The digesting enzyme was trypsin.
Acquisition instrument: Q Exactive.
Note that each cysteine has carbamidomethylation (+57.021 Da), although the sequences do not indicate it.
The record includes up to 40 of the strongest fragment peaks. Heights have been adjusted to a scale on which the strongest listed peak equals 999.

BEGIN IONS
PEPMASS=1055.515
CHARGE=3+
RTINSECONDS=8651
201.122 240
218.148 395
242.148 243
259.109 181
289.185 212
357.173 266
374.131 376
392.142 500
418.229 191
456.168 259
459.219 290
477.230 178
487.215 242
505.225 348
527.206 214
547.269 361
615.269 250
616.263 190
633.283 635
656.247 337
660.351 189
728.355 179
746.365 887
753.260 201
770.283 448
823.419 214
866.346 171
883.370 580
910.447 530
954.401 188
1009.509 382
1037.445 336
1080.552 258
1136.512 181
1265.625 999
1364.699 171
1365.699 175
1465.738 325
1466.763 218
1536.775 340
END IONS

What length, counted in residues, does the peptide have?
29 residues in total.

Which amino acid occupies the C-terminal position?
Alanine, written A.

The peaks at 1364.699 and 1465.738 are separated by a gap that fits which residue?
The difference is 101.039, which corresponds to threonine (T), residue mass 101.048.

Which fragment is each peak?
218.148 -> y2 | 289.185 -> y3 | 418.229 -> y4 | 547.269 -> y5 | 660.351 -> y6 | 823.419 -> y7 | 910.447 -> y8 | 1009.509 -> y9 | 1080.552 -> y10 | 1265.625 -> y12 | 1364.699 -> y13 | 1465.738 -> y14 | 1536.775 -> y15 | 392.142 -> b3 | 505.225 -> b4 | 633.283 -> b5 | 746.365 -> b6 | 201.122 -> y2-NH3 | 259.109 -> b2-H2O | 374.131 -> b3-H2O | 487.215 -> b4-H2O | 615.269 -> b5-H2O | 616.263 -> b5-NH3 | 728.355 -> b6-H2O | 477.230 -> a4 | 242.148 -> int IQ | 357.173 -> int DIQ | 456.168 -> int PDDQ | 527.206 -> int PDDQA | 656.247 -> int PDDQAE | 1365.699 -> y13+i

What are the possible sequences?
EFDIQIPDDQAENIATVGQAVSYIEEAKA
Estimated confidence: 99%

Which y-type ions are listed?
y2, y3, y4, y5, y6, y7, y8, y9, y10, y12, y13, y14 and y15.

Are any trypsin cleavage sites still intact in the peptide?
Cleavage was missed after K28, for a total of 1.

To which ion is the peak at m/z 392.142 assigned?
The peak at m/z 392.142 is b3: the first 3 residues (EFD), charge 1+.

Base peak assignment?
m/z 1265.625 = y12; the last 12 residues (GQAVSYIEEAKA), charge 1+.